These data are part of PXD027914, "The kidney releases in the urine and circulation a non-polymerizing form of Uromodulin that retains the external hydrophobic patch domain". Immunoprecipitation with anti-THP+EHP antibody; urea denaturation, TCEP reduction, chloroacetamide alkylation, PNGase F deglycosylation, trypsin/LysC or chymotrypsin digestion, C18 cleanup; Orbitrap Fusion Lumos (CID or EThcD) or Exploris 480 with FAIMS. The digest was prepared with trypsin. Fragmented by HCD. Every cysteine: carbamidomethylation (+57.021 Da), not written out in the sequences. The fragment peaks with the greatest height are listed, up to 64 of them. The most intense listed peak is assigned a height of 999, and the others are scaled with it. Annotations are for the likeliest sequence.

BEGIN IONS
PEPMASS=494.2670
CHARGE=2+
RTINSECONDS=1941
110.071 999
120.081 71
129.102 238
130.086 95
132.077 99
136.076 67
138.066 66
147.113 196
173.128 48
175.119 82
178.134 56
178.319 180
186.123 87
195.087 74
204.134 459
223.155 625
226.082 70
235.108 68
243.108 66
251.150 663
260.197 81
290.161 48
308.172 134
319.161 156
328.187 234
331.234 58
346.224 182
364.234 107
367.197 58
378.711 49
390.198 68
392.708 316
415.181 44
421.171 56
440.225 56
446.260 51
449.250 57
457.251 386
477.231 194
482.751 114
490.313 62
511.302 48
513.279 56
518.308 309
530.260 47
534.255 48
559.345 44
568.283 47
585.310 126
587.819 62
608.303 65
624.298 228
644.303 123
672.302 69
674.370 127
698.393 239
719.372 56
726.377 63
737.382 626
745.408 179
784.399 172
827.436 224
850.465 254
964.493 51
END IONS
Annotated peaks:
ion	m/z
y1 +K	147.113
y2 +G	204.134
y3 +D	319.161
y4 +A	390.198
y5 +S	477.231
y6 +F	624.298
y7 +L	737.382
y8 +L	850.465
b2 +HL	251.150
b3 +L	364.234
b4 +F	511.302
b7 +SAD	784.399
y1-H2O	129.102
y1-NH3	130.086
y2-H2O	186.123
y7-H2O	719.372
b3-H2O	346.224
a2	223.155
internal FS	235.108
internal FSAD	421.171
H immonium	110.071
F immonium	120.081
Match: HLLFSADGK [near certain]
Share of listed intensity explained: 56%; Bond coverage: 8 of 8; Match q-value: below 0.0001; Neutral mass: 986.519 Da; Stretches of unproven order: none
Looks chimeric with: NQADLDALK, charge 2, m/z 494.26; its peaks: b2 243.108, y2 260.197, y3 331.234, y4 446.260, y5 559.345, y6 674.370, y7 745.408